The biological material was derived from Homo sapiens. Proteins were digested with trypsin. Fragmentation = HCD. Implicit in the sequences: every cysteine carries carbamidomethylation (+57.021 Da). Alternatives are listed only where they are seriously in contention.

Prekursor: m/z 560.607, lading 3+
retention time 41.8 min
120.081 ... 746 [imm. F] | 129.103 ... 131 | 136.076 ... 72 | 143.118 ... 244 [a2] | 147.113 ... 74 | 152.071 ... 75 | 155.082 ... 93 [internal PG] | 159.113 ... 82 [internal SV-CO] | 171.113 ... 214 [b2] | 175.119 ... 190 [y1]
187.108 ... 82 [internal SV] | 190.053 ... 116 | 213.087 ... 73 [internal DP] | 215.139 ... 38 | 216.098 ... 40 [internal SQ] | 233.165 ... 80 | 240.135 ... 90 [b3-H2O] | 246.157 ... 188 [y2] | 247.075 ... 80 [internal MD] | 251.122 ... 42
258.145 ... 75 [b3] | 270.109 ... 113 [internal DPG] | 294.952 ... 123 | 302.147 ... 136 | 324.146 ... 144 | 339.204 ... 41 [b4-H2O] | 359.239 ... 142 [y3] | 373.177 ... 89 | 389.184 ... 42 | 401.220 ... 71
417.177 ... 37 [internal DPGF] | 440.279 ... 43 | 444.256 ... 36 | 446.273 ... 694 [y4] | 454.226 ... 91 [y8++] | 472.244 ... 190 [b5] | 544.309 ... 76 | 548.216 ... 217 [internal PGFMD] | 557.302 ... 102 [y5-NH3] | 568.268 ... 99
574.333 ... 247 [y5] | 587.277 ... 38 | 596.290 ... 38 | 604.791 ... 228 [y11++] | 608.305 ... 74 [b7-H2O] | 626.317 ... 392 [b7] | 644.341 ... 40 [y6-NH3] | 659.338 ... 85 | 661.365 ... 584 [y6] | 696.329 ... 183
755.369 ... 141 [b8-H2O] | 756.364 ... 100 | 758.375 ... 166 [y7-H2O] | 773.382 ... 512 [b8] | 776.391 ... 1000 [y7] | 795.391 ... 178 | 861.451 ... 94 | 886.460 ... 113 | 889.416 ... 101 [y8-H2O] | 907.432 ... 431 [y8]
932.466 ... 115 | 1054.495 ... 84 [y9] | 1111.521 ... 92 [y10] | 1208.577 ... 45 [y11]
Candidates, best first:
#1 VASVDPGFMDSQSLAR (very strong, 99%)
PTMs: none | Chemical formula: C71H114N20O25S | Bond coverage: 13 of 15 | From protein: Gamma-2-syntrophin (SNTG2, Q9NY99) | Position in protein: 518-533 | Taxon: Homo sapiens | Neutral mass: 1678.799 Da | Residues whose order the peaks leave open: V1-A2, V4-D5